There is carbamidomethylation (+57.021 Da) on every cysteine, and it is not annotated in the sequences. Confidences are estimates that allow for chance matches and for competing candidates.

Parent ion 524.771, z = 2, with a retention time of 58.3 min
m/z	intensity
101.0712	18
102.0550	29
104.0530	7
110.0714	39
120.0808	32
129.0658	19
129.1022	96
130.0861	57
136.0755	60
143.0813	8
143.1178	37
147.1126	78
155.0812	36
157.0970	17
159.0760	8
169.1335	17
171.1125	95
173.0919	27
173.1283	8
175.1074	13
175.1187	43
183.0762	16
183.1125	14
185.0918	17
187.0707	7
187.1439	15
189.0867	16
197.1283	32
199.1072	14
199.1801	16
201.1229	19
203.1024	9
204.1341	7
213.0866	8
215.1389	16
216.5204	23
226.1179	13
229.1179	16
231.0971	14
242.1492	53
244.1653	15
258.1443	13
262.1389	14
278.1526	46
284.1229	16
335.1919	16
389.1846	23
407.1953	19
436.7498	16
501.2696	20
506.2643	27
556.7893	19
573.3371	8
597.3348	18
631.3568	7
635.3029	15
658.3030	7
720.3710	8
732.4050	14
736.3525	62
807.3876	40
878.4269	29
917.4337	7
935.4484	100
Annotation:
147.1126 y1
278.1526 y2
407.1953 y3
506.2643 y4
635.3029 y5
736.3525 y6
807.3876 y7
878.4269 y8
935.4484 y9
171.1125 b2
242.1492 b3
129.1022 y1-H2O
130.0861 y1-NH3
389.1846 y3-H2O
917.4337 y9-H2O
143.1178 a2
101.0712 int(GA-CO)
129.0658 int(GA)
143.0813 int(AA)
155.0812 int(AT-H2O)
173.0919 int(AT)
201.1229 int(EV-CO)
203.1024 int(TE-CO)
213.0866 int(TE-H2O)
229.1179 int(EV)
231.0971 int(TE)
102.0550 imm. E
104.0530 imm. M
Call: LGAATEVEMK
Confidence: confident
Other possibilities: none found
Modified residues: none; Formula: C44H77N11O16S; Explained intensity: 61%; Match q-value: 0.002

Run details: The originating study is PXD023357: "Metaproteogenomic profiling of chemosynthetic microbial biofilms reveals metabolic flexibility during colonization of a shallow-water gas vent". The sample: organism: microbial mat metagenome (Epsilon- and Gammaproteobacteria); material: filamentous microbial biofilm; setting: shallow-water marine gas vent, about 3 m depth; extract: total protein, Laemmli buffer and urea, in-gel trypsin digest; method: label-free nanoLC-MS/MS, C18, Q Exactive HF, data-dependent acquisition. Digested with trypsin.